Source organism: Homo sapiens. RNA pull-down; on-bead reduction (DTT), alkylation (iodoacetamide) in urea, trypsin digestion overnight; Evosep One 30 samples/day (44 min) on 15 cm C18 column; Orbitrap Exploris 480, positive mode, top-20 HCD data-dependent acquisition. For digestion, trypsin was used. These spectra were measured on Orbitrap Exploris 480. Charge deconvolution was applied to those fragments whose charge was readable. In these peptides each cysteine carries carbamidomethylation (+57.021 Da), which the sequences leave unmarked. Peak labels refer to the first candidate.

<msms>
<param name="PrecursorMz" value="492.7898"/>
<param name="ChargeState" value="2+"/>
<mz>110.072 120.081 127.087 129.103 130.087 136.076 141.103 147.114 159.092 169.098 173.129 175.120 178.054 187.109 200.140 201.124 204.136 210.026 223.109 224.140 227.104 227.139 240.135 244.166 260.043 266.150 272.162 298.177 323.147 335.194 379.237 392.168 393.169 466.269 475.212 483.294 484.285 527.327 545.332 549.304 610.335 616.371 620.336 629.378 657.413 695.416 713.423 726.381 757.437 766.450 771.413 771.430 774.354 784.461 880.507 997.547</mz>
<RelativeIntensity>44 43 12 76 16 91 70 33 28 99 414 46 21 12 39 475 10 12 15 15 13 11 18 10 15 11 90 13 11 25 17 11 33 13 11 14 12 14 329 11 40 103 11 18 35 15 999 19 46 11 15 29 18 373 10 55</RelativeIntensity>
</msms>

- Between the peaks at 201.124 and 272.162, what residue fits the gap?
  Gap: 71.038 | Match: alanine (A) | Residue mass: 71.037

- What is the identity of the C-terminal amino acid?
  Lysine [K].

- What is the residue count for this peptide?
  Peptide length = 10 residues.

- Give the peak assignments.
  147.114  y1 +K
335.194  y3 +ST
545.332  y5 +PL
616.371  y6 +A
713.423  y7 +P
784.461  y8 +A
201.124  b2 +SL
272.162  b3 +A
129.103  y1-H2O
130.087  y1-NH3
527.327  y5-H2O
695.416  y7-H2O
766.450  y8-H2O
173.129  a2
244.166  a3
141.103  int AP-CO
169.098  int AP
240.135  int APA
266.150  int PAP
298.177  int PLS
379.237  int PAPL
466.269  int PAPLS

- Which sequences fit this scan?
  SLAPAPLSTK
Confidence in the match: confident

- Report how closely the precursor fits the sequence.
  Using the theoretical m/z of 492.7898, one obtains an error of -0.1 ppm.